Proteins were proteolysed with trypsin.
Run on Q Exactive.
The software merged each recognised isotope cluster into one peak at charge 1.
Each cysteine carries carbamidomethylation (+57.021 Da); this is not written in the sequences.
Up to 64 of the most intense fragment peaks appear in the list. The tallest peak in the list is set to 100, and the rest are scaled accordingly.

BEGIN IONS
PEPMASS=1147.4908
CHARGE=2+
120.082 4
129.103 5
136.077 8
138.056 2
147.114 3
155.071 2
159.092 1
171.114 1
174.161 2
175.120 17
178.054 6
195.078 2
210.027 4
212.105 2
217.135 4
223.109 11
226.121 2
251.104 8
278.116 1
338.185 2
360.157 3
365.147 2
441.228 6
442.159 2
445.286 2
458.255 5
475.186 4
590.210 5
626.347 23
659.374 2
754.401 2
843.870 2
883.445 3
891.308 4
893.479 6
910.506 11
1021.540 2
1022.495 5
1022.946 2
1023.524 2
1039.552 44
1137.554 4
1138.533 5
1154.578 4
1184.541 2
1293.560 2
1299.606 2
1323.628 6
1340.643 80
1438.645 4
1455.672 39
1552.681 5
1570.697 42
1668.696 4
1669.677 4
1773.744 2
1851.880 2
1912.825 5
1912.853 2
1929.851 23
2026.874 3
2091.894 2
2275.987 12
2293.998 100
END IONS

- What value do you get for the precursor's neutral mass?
  Neutral mass = 2 × (m/z − 1.00728) = 2292.967 Da.

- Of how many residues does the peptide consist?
  The peptide is 20 residues long.

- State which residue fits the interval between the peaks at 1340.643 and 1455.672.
  Peak-to-peak difference 115.029; matches aspartate (D), residue mass 115.027.

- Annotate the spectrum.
  120.08 -> imm. F; 136.08 -> imm. Y; 159.09 -> imm. W; 175.12 -> y1; 212.11 -> int. NP; 223.11 -> a2; 251.10 -> b2; 278.12 -> int. YN; 360.16 -> int. PFD; 365.15 -> b3; 441.23 -> y3-17; 458.26 -> y3; 475.19 -> int. PFDD; 590.21 -> int. PFDDD; 626.35 -> y5; 893.48 -> y8-17; 910.51 -> y8; 1021.54 -> y9-18; 1039.55 -> y9; 1137.55 -> y10-17; 1154.58 -> y10; 1323.63 -> y12-17; 1340.64 -> y12; 1438.65 -> y13-17; 1455.67 -> y13; 1552.68 -> y14-18; 1570.70 -> y14; 1668.70 -> y15-17; 1912.83 -> y17-17; 1929.85 -> y17; 2026.87 -> y18-17; 2294.00 -> prec

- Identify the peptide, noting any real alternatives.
  SYNPFDDDGEDEGARPAPWR (almost certain, 99%)

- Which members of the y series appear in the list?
  y1, y3, y5, y8, y9, y10, y12, y13, y14 and y17.

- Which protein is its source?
  Synaptosomal-associated protein 29 (SNAP29, O95721), residues 7 to 26.